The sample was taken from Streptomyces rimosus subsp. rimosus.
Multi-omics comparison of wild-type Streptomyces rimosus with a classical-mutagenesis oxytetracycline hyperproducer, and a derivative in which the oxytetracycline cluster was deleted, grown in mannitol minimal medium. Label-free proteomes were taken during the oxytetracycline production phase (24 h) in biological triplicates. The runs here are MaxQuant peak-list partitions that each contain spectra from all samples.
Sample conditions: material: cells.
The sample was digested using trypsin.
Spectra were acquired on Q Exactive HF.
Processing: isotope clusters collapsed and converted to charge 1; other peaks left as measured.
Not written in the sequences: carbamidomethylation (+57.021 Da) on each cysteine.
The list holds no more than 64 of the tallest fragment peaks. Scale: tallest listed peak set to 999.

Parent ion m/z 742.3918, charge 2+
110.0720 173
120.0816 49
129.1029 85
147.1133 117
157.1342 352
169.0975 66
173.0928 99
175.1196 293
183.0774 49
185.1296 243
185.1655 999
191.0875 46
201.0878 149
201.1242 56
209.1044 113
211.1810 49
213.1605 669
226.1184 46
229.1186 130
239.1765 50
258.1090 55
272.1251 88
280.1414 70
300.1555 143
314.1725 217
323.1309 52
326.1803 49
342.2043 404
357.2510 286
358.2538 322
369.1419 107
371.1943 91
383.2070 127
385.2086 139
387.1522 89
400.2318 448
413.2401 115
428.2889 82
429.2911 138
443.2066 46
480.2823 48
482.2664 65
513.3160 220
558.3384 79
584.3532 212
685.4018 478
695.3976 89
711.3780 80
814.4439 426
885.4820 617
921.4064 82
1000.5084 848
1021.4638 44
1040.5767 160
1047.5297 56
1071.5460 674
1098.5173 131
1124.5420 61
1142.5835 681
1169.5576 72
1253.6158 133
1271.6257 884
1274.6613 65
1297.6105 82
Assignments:
175.1196  y1
400.2318  y4
513.3160  y5
584.3532  y6
685.4018  y7
814.4439  y8
885.4820  y9
1000.5084  y10
1071.5460  y11
1142.5835  y12
1271.6257  y13
213.1605  b2
342.2043  b3
413.2401  b4
326.1803  y3-17
383.2070  y4-17
1253.6158  y13-18
185.1655  a2
157.1342  internal-AL-28
169.0975  internal-PA
173.0928  internal-TA
183.0774  internal-EA-18
185.1296  internal-AL
201.0878  internal-EA
201.1242  internal-VE-28
226.1184  internal-GPA
229.1186  internal-VE
258.1090  internal-AAD
272.1251  internal-EAA
300.1555  internal-VEA
371.1943  internal-VEAA
387.1522  internal-EAAD
Peptide call: IVEAADAETALGPAR
Confidence: 99%
Not ruled out: none
Mods: none; Elemental formula: C63H106N18O23; Calculated mass: 1482.7678 Da; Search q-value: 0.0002; Protein's organism: Streptomyces rimosus; Order not shown by the fragments: I1-V2, G12-A14